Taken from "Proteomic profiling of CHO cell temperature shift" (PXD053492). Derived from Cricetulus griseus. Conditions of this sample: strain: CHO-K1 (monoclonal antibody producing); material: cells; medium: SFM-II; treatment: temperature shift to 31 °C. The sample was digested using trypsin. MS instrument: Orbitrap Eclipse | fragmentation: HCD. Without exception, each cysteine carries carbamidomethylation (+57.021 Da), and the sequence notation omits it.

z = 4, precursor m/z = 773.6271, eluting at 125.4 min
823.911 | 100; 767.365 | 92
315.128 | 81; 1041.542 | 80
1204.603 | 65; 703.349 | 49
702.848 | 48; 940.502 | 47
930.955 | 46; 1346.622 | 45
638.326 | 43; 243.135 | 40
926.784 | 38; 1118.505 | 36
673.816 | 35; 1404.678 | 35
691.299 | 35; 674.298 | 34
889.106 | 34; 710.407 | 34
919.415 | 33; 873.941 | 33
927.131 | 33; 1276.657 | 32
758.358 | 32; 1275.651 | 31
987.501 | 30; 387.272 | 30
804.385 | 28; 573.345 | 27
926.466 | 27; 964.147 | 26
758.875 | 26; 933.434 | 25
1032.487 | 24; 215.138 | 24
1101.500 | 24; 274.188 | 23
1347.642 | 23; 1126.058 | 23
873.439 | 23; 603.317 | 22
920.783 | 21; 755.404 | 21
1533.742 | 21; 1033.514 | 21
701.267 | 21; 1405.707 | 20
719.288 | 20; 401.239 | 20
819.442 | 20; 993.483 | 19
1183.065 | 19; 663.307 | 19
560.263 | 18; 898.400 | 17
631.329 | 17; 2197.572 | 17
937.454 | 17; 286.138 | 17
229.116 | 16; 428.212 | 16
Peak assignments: 823.911 is y13++; 767.365 is y12++; 315.128 is b3; 1041.542 is y8; 1204.603 is y9; 703.349 is y11++ isotope; 702.848 is y11++; 940.502 is y7; 930.955 is y15++; 1346.622 is b12; 638.326 is y10++; 243.135 is internal EI; 1118.505 is b10; 673.816 is b12++; 1404.678 is y11; 710.407 is y5; 873.941 is y14++ isotope; 1276.657 is y10 isotope; 758.358 is y12-H2O++; 1275.651 is y10; 987.501 is y16++; 387.272 is y3; 573.345 is y4; 926.466 is y23+++; 215.138 is internal EI-CO; 1101.500 is b10-NH3; 274.188 is y2; 873.439 is y14++; 1533.742 is y12; 1183.065 is y19++; 229.116 is internal LD; 428.212 is b4
Best match: NAEIGNKDFELDVLEEAYTTEHWLVR
Match confidence: secure
Modifications: none
Precursor mass error: -4.6 ppm
Matched intensity: 64%
Bond coverage: 17 of 25
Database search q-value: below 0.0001
Residues whose order the peaks leave open: N1-E3, G5-K7, D8-E10, T20-E21, V25-R26